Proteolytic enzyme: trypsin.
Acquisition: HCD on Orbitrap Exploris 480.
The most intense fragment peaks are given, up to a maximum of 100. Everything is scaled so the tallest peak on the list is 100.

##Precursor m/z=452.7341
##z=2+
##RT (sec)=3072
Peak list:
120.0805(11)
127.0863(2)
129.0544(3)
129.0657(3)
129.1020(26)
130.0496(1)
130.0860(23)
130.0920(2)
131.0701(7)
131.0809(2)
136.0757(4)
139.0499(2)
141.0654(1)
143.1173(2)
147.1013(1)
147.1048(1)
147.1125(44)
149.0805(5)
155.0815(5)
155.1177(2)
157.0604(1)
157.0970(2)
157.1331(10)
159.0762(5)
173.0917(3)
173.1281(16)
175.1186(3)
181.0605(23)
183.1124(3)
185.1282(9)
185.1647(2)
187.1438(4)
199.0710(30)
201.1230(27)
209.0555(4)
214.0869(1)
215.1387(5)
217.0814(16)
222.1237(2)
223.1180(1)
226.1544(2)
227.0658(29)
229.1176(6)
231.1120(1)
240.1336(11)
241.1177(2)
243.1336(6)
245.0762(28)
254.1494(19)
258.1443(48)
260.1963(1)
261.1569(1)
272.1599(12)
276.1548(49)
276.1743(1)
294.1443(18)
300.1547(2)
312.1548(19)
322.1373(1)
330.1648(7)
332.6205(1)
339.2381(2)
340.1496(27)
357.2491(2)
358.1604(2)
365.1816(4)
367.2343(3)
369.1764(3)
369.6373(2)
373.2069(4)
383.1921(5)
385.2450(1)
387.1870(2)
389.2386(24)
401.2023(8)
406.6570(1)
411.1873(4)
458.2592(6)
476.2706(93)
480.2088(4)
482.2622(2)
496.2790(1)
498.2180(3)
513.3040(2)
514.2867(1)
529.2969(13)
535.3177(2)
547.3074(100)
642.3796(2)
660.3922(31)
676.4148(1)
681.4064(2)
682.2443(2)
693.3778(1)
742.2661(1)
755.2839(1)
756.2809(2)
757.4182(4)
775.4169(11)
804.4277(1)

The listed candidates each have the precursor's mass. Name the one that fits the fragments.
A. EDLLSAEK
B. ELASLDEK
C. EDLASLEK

Candidate C: EDLASLEK. b and y ions matched in the spectrum: 7 for A, 6 for B and 9 for C.

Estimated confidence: very strong, 99%
Fragment ions: 129.1020: y(1)-H2O, 130.0860: y(1)-NH3, 131.0809: internal AS-CO, 141.0654: internal AS-H2O, 147.1125: y(1), 157.1331: internal LA-CO, 159.0762: internal AS, 173.1281: internal SL-CO, 183.1124: internal SL-H2O, 185.1282: internal LA, 201.1230: internal SL, 215.1387: internal LE-CO, 217.0814: a(2), 227.0658: b(2)-H2O, 229.1176: internal DL, 243.1336: internal LE, 245.0762: b(2), 254.1494: internal LAS-H2O, 258.1443: y(2)-H2O, 272.1599: internal LAS, 276.1548: y(2), 300.1547: internal DLA, 330.1648: a(3), 340.1496: b(3)-H2O, 358.1604: b(3), 385.2450: internal LASL, 387.1870: internal DLAS, 389.2386: y(3), 401.2023: internal ASLE, 411.1873: b(4)-H2O, 458.2592: y(4)-H2O, 476.2706: y(4), 498.2180: b(5)-H2O, 529.2969: y(5)-H2O, 547.3074: y(5), 642.3796: y(6)-H2O, 660.3922: y(6), 775.4169: y(7)